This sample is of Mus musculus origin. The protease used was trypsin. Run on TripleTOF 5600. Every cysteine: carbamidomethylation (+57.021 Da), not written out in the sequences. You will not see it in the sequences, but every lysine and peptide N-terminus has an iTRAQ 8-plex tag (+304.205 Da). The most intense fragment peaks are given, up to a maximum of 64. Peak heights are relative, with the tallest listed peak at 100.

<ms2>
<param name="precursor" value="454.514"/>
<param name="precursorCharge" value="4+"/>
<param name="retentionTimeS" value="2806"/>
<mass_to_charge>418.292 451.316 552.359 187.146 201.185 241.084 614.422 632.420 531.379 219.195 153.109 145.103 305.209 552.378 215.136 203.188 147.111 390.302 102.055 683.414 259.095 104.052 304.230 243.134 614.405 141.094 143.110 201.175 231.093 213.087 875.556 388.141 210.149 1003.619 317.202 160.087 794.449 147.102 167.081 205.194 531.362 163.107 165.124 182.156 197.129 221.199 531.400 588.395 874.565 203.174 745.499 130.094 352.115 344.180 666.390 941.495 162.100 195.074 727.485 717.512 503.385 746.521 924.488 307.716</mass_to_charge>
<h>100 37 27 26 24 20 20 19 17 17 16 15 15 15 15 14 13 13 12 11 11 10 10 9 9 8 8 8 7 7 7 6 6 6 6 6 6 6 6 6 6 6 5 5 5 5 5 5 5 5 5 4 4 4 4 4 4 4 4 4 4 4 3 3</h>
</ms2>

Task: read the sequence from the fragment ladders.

In neutral form, the 4+ precursor at m/z 454.514 has a mass of 1814.027 Da.

y fragments, read from the C-terminus, starting with one water and one proton (19.018):
y1 451.316: +432.298 = K(+304.21)
y2 552.359: +101.043 = T
y3 683.414: +131.055 = M
y5 941.495: +258.081 = possibly E + E
From the last y ion to the intact peptide (MH+): 873.54 = an unassigned stretch

b-ion series, N-terminus onward, starting at 1.007 (a proton):
b1 418.292: +417.285 = L/I with the terminal +304.21
b2 531.379: +113.087 = L/I
b3 632.420: +101.041 = T
b4 745.499: +113.079 = L/I

From b 745.499, y 941.495 and the neutral mass: 129.05 = E

Reading, N- to C-terminus: LLTLE{258.081}MTK (unresolved stretches are given as masses). Any L could be I.

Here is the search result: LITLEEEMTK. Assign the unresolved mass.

- EE: calculated 258.085, observed 258.081
Whole peptide: calculated 1814.032 Da, measured 1814.027.

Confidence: near certain, 99%
Assigned peaks: 102.06 is imm. E, 104.05 is imm. M, 305.21 is tag ion, 344.18 is int. TLE, 390.30 is a1, 418.29 is b1, 451.32 is y1, 503.39 is a2, 531.38 is b2, 552.36 is y2, 614.42 is b3-H2O, 632.42 is b3, 666.39 is y3-NH3, 683.41 is y3, 717.51 is a4, 745.50 is b4, 794.45 is y4-H2O, 874.57 is b5, 941.50 is y5